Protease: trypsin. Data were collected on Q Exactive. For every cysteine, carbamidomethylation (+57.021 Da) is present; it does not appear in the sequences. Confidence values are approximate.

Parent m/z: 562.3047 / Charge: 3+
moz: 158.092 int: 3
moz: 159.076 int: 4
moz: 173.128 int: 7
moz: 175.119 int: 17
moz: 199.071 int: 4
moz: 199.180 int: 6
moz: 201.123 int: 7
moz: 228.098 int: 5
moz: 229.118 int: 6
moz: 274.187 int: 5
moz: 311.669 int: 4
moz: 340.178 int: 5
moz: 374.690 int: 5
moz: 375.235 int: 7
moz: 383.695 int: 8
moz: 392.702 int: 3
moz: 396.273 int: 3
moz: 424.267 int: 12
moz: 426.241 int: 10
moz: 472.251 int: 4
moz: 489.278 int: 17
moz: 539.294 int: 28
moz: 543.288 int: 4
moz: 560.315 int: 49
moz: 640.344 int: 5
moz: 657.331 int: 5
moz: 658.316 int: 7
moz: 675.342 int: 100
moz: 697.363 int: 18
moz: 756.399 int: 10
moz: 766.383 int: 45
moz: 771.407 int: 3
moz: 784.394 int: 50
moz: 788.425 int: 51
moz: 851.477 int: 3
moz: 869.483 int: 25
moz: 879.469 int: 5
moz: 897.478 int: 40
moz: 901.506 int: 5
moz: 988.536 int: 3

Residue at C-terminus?
R, that is, arginine.

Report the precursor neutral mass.
Taking the proton mass 1.00728 off the m/z and then multiplying by 3 gives 1683.892 Da.

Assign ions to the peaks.
175.119: y1
274.187: y2
375.235: y3
489.278: y4
560.315: y5
675.342: y6
788.425: y7
901.506: y8
988.536: y9
424.267: b4
539.294: b5
640.344: b6
697.363: b7
784.394: b8
392.702: b8 2+
897.478: b9
158.092: y1-NH3
472.251: y4-NH3
543.288: y5-NH3
657.331: y6-H2O
658.316: y6-NH3
311.669: b6-H2O 2+
340.178: b7-H2O 2+
766.383: b8-H2O
383.695: b8-H2O 2+
879.469: b9-H2O
396.273: a4
756.399: a8
869.483: a9
159.076: internal TG
173.128: internal SL-CO
201.123: internal SL
229.118: internal ID

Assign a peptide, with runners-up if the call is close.
RGPIDTGSLLDANTVR [0.99]

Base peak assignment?
mz=675.342; ion=y6; description=the last 6 residues (DANTVR), charge 1+

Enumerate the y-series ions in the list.
y1, y2, y3, y4, y5, y6, y7, y8 and y9.

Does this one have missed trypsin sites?
Yes, 1: after R1.